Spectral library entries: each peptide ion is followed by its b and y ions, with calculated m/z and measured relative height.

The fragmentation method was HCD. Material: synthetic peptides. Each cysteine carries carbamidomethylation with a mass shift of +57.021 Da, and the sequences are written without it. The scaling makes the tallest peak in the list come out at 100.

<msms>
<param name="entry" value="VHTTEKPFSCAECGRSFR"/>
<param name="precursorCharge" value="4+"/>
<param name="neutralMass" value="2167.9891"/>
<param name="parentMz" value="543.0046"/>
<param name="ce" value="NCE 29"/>
<x>175.119 237.135 338.182 391.690 397.214 409.219 491.730 491.884 534.582 568.273 571.745 577.596 611.279 615.261 644.961 688.795 690.648 696.367 737.322 801.369 865.891</x>
<abundance>7 63 6 5 3 4 3 20 6 4 9 3 12 28 100 16 3 3 62 6 5</abundance>
<annotation>"y1" "b2" "b3" "y6^2" "b7^2" "y3" "y8^2" "y12^3" "y13^3" "b5" "y9^2" "y14^3" "y15^3" "y10^2" "y16^3" "y11^2" "y17^3" "b6" "y12^2" "y13^2" "y14^2"</annotation>
</msms>

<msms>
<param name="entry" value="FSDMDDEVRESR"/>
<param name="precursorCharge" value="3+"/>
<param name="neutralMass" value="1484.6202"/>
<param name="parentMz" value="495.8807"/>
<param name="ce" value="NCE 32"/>
<x>175.119 235.108 262.151 323.685 350.135 388.206 391.194 445.720 503.233 568.754 626.267 669.783</x>
<abundance>4 7 16 10 2 16 2 21 11 48 64 100</abundance>
<annotation>"y1" "b2" "y2" "y5^2" "b3" "y6^2" "y3" "y7^2" "y8^2" "y9^2" "y10^2" "y11^2"</annotation>
</msms>

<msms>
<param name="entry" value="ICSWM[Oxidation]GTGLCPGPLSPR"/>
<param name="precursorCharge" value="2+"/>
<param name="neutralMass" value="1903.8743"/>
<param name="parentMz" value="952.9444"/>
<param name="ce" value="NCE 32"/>
<x>175.119 272.172 274.122 359.204 361.154 547.233 569.341 626.362 723.415 772.871 883.445 909.359 996.530 1053.551 1154.599 1211.620 1358.656 1544.735 1631.767</x>
<abundance>8 27 22 19 13 3 15 6 100 2 47 2 11 46 21 80 21 3 7</abundance>
<annotation>"y1" "y2" "b2" "y3" "b3" "b4" "y5" "y6" "y7" "y14^2" "y8" "b8" "y9" "y10" "y11" "y12" "y13" "y14" "y15"</annotation>
</msms>